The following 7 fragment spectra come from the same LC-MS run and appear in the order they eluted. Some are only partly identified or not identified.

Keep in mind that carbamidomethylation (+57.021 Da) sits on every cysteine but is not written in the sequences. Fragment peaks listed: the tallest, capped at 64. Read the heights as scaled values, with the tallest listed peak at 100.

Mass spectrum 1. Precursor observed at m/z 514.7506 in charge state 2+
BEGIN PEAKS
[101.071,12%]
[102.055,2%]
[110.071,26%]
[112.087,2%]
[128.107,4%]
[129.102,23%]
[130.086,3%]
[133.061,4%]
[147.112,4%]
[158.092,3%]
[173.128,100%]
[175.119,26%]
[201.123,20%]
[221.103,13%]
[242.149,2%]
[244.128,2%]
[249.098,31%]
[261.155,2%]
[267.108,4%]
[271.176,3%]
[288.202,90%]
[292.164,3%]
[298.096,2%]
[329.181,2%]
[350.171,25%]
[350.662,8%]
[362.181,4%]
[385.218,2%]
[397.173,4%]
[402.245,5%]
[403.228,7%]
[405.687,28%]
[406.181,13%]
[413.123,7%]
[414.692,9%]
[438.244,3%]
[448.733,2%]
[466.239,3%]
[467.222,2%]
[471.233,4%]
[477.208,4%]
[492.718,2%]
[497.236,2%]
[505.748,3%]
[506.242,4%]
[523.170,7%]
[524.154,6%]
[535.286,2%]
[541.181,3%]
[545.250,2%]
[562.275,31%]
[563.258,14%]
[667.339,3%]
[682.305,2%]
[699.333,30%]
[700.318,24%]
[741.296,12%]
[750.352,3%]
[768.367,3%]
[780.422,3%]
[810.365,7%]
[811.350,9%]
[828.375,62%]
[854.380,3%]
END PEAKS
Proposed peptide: SIQHCN[Deamidated]IR, probability 98%
Calculated monoisotopic mass: 1027.4869 Da
Bond coverage: 7 of 7
Fragment ions: 175.119 y(1) | 288.202 y(2) | 403.228 y(3) | 563.258 y(4) | 700.318 y(5) | 350.662 y(5)^2 | 828.375 y(6) | 414.692 y(6)^2 | 471.233 y(7)^2 | 201.123 b(2) | 329.181 b(3) | 466.239 b(4) | 741.296 b(6) | 854.380 b(7) | 158.092 y(1)-17 | 271.176 y(2)-17 | 385.218 y(3)-18 | 545.250 y(4)-18 | 811.350 y(6)-17 | 406.181 y(6)-17^2 | 173.128 a(2) | 438.244 a(4) | 505.748 parent-18^2 | 242.149 int. IQ | 298.096 int. HC | 413.123 int. HCN[Deamidated] | 541.181 int. QHCN[Deamidated] | 101.071 imm Q | 110.071 imm H | 112.087 imm R-17

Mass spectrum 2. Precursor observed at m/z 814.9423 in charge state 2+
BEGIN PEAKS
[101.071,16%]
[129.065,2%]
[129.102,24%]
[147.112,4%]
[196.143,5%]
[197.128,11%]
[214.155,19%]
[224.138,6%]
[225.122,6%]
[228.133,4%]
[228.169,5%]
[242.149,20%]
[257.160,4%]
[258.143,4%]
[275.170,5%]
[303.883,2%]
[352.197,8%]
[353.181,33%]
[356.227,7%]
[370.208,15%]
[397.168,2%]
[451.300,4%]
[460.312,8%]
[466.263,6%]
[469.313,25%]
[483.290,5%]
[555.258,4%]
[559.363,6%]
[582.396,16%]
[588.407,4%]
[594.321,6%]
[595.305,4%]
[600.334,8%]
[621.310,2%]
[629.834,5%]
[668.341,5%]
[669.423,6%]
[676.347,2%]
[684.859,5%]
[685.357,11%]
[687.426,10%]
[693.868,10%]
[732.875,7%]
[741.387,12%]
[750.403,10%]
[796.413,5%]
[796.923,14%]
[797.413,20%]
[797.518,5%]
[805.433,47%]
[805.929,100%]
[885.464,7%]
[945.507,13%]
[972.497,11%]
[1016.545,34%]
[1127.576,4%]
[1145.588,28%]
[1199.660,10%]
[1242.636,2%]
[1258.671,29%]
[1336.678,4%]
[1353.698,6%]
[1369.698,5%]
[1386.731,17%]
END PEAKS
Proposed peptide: QLQLEAEEQRKQK isolated at M+1, probability 99%
Calculated monoisotopic mass: 1626.8689 Da
Bond coverage: 10 of 12
Fragment ions: 147.112 y(1) | 275.170 y(2) | 559.363 y(4) | 687.426 y(5) | 945.507 y(7) | 1016.545 y(8) | 1145.588 y(9) | 1258.671 y(10) | 629.834 y(10)^2 | 1386.731 y(11) | 693.868 y(11)^2 | 750.403 y(12)^2 | 242.149 b(2) | 370.208 b(3) | 483.290 b(4) | 1353.698 b(11) | 741.387 b(12)^2 | 129.102 y(1)-18 | 257.160 y(2)-18 | 258.143 y(2)-17 | 1127.576 y(9)-18 | 1369.698 y(11)-17 | 684.859 y(11)-18^2 | 685.357 y(11)-17^2 | 224.138 b(2)-18 | 225.122 b(2)-17 | 352.197 b(3)-18 | 353.181 b(3)-17 | 466.263 b(4)-17 | 594.321 b(5)-18 | 595.305 b(5)-17 | 1336.678 b(11)-17 | 732.875 b(12)-17^2 | 101.071 a(1) | 214.155 a(2) | 805.433 parent-18^2 | 805.929 parent-17^2

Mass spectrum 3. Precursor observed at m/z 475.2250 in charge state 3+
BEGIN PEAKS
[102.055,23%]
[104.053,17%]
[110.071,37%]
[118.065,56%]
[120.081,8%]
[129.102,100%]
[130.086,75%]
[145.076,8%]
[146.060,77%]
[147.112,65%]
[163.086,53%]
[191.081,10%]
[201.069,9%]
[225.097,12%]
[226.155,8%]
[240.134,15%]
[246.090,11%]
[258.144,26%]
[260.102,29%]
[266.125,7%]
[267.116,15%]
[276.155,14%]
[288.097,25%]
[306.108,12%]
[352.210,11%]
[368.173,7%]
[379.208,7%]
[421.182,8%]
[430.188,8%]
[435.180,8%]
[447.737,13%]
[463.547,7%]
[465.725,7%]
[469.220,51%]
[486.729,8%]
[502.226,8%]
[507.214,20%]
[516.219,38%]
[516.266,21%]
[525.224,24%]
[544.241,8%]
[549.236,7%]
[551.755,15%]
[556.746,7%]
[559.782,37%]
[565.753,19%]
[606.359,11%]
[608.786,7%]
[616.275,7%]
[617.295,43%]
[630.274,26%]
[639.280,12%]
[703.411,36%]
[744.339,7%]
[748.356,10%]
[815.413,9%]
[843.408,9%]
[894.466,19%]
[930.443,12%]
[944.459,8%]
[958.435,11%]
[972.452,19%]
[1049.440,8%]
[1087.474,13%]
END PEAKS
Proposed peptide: W[Trp->Kynurenin]DSHFRESVEK, probability 90%
Calculated monoisotopic mass: 1422.6528 Da
Bond coverage: 7 of 10
Fragment ions: 147.112 y(1) | 276.155 y(2) | 894.466 y(7) | 447.737 y(7)^2 | 516.266 y(8)^2 | 559.782 y(9)^2 | 617.295 y(10)^2 | 306.108 b(2) | 1049.440 b(8) | 525.224 b(8)^2 | 639.280 b(10)^2 | 129.102 y(1)-18 | 130.086 y(1)-17 | 258.144 y(2)-18 | 608.786 y(10)-17^2 | 288.097 b(2)-18 | 516.219 b(8)-18^2 | 565.753 b(9)-18^2 | 630.274 b(10)-18^2 | 163.086 a(1) | 469.220 parent-18^3 | 225.097 int. SH | 102.055 imm E | 110.071 imm H | 120.081 imm F

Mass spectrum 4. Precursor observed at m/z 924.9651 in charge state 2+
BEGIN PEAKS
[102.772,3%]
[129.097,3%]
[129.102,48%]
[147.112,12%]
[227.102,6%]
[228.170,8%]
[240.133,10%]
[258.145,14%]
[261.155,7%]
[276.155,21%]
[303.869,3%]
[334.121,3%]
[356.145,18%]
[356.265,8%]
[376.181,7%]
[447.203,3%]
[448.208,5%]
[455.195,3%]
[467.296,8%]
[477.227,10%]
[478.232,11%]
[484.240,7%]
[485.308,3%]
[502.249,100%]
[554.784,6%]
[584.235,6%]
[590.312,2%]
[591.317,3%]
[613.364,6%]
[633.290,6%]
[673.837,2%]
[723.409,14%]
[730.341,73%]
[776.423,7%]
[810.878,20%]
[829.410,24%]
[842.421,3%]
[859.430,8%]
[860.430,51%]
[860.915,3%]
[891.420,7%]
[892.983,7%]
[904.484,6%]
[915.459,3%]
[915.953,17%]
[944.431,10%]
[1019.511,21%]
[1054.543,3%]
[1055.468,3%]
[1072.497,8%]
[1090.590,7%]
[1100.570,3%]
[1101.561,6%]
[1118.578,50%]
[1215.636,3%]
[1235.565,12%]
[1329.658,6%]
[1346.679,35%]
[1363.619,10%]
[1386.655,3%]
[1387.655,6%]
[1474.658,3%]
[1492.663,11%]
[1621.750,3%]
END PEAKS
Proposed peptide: KVKEQYQDVPMPEEK isolated at M+1, probability 99%
Calculated monoisotopic mass: 1846.9135 Da
Bond coverage: 12 of 14
Fragment ions: 147.112 y(1) | 276.155 y(2) | 502.249 y(4) | 633.290 y(5) | 730.341 y(6) | 829.410 y(7) | 944.431 y(8) | 1072.497 y(9) | 1235.565 y(10) | 1363.619 y(11) | 1492.663 y(12) | 810.878 y(13)^2 | 228.170 b(2) | 356.265 b(3) | 485.308 b(4) | 613.364 b(5) | 776.423 b(6) | 904.484 b(7) | 1019.511 b(8) | 1118.578 b(9) | 1215.636 b(10) | 1346.679 b(11) | 673.837 b(11)^2 | 129.102 y(1)-18 | 258.145 y(2)-18 | 484.240 y(4)-18 | 1055.468 y(9)-17 | 1474.658 y(12)-18 | 467.296 b(4)-18 | 1100.570 b(9)-18 | 1101.561 b(9)-17 | 1329.658 b(11)-17 | 1090.590 a(9) | 915.459 parent-18^2 | 915.953 parent-17^2 | 227.102 int. PE | 356.145 int. PEE | 455.195 int. PMPE | 584.235 int. PMPEE

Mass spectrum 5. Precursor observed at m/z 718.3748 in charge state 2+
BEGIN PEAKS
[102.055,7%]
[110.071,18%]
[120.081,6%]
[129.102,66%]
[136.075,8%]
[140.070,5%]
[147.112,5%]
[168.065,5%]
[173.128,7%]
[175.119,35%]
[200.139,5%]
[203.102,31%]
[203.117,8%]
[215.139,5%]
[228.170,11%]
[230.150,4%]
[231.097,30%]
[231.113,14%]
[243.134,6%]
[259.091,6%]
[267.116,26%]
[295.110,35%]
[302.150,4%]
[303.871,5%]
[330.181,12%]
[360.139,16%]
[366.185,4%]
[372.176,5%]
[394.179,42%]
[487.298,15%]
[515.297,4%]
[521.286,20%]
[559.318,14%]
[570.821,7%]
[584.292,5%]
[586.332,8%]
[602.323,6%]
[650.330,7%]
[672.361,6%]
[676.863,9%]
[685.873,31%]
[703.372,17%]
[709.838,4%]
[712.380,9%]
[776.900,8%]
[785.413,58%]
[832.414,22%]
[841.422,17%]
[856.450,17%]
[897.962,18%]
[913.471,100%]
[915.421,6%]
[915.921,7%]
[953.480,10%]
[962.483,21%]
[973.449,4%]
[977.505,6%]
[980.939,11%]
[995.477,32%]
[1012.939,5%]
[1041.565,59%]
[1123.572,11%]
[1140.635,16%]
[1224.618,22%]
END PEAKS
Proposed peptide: M[Oxidation]FVKGAPEGVIDR isolated at M+1, probability 99%
Calculated monoisotopic mass: 1433.7337 Da
Bond coverage: 7 of 12
Fragment ions: 175.119 y(1) | 559.318 y(5) | 785.413 y(7) | 856.450 y(8) | 913.471 y(9) | 1041.565 y(10) | 521.286 y(10)^2 | 1140.635 y(11) | 570.821 y(11)^2 | 295.110 b(2) | 394.179 b(3) | 650.330 b(6) | 231.113 b(2)-64 | 330.181 b(3)-64 | 515.297 b(5)-64 | 586.332 b(6)-64 | 267.116 a(2) | 366.185 a(3) | 685.873 parent-64^2 | 228.170 int. VK | 102.055 imm E | 120.081 imm F

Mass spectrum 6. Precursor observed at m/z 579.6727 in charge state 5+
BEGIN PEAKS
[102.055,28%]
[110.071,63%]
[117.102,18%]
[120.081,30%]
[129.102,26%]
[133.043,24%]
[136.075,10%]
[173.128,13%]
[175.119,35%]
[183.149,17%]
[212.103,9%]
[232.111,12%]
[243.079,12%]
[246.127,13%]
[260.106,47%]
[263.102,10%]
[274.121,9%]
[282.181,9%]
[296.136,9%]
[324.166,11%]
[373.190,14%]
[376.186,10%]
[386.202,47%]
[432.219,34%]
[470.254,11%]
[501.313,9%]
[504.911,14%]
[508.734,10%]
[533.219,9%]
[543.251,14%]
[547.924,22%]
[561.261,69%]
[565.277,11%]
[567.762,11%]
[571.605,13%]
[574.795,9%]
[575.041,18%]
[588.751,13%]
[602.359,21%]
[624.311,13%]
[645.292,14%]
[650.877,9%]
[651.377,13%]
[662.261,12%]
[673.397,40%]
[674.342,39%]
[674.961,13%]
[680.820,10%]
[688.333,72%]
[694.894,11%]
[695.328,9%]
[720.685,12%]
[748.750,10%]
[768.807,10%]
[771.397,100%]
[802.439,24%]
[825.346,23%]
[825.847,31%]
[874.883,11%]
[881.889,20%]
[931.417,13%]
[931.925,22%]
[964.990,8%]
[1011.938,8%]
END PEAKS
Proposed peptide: VCLCEACAAQEHRGHELVPLEQER isolated at M+3, probability 65% / VCLCEACAAQ[Deamidated]EHRGHELVPLEQER isolated at M+2, probability 25%
Fragment ions under the best match: 175.119 y(1) | 432.219 y(3) | 561.261 y(4) | 674.342 y(5) | 771.397 y(6) | 386.202 y(6)^2 | 931.417 y(23)^3 | 260.106 b(2) | 373.190 b(3) | 533.219 b(4) | 662.261 b(5) | 543.251 y(4)-18 | 232.111 a(2) | 102.055 imm E | 110.071 imm H | 133.043 imm C(cam)

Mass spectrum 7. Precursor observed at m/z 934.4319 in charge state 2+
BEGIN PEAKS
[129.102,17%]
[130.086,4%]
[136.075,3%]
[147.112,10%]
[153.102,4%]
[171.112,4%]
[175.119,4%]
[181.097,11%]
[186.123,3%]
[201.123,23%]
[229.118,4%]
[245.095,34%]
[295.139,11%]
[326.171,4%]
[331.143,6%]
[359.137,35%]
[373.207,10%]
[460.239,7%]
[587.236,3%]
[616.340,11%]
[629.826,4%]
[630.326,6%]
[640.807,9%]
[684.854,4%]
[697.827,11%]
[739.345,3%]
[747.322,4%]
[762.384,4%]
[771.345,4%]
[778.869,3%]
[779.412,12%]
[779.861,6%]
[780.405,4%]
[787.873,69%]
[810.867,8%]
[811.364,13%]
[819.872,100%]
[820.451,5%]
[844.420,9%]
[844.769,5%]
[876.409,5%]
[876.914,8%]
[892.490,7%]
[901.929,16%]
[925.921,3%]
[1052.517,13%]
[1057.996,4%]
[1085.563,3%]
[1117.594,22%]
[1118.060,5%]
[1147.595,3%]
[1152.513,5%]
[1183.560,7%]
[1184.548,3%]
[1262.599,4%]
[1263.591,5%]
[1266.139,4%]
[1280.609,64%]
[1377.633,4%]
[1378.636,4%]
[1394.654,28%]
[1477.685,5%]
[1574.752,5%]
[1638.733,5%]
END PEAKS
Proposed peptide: DIPM[Oxidation]NPMCIYRSPEK isolated at M+1, probability 99%
Calculated monoisotopic mass: 1865.8474 Da
Bond coverage: 13 of 14
Fragment ions: 147.112 y(1) | 373.207 y(3) | 460.239 y(4) | 616.340 y(5) | 779.412 y(6) | 892.490 y(7) | 1052.517 y(8) | 1183.560 y(9) | 1280.609 y(10) | 640.807 y(10)^2 | 1394.654 y(11) | 697.827 y(11)^2 | 771.345 y(12)^2 | 1638.733 y(13) | 819.872 y(13)^2 | 876.409 y(14)^2 | 229.118 b(2) | 326.171 b(3) | 129.102 y(1)-18 | 130.086 y(1)-17 | 762.384 y(6)-17 | 1262.599 y(10)-18 | 1263.591 y(10)-17 | 1377.633 y(11)-17 | 1477.685 y(12)-64 | 739.345 y(12)-64^2 | 787.873 y(13)-64^2 | 810.867 y(13)-18^2 | 811.364 y(13)-17^2 | 844.420 y(14)-64^2 | 201.123 a(2) | 901.929 parent-64^2 | 245.095 int. PM[Oxidation] | 359.137 int. PM[Oxidation]N | 136.075 imm Y | 876.914 y(14)^2+i | 1378.636 y(11)-17+i

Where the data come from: Organism: Homo sapiens. The sample: material: right atrium biopsy; clinical group: mitral valve regurgitation; fraction: 3. Digest: trypsin. For these measurements the instrument was Q Exactive and fragmentation was done by HCD.